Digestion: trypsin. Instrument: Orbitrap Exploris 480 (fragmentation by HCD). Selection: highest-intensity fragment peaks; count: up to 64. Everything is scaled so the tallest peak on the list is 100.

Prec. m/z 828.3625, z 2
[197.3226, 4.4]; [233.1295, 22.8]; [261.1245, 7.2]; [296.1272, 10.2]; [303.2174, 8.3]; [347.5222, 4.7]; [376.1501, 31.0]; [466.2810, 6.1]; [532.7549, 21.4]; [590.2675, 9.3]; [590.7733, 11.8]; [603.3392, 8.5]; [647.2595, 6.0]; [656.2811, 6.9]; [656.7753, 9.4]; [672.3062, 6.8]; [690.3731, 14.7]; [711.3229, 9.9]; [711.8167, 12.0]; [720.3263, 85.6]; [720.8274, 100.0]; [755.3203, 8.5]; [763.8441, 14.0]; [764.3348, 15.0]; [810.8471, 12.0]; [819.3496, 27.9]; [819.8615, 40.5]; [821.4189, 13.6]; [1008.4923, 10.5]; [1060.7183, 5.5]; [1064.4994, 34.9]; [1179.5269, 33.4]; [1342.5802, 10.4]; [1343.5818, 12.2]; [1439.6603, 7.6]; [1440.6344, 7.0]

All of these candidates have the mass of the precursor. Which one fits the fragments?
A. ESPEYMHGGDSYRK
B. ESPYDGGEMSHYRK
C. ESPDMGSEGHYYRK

B

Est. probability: 99%
Identified fragments: 233.1295 (int(PY-CO)), 261.1245 (int(PY)), 296.1272 (b3-H2O), 303.2174 (y2), 376.1501 (int(PYD)), 466.2810 (y3), 532.7549 (y9++), 590.2675 (y10++), 590.7733 (y10++ 13C), 603.3392 (y4), 690.3731 (y5), 711.3229 (y12-H2O++), 711.8167 (y12-NH3++), 720.3263 (y12++), 720.8274 (y12++ 13C), 755.3203 (b13++), 763.8441 (y13++), 819.3496 (p-H2O++), 819.8615 (p-NH3++), 821.4189 (y6), 1064.4994 (y9), 1179.5269 (y10), 1342.5802 (y11), 1343.5818 (y11 13C), 1439.6603 (y12)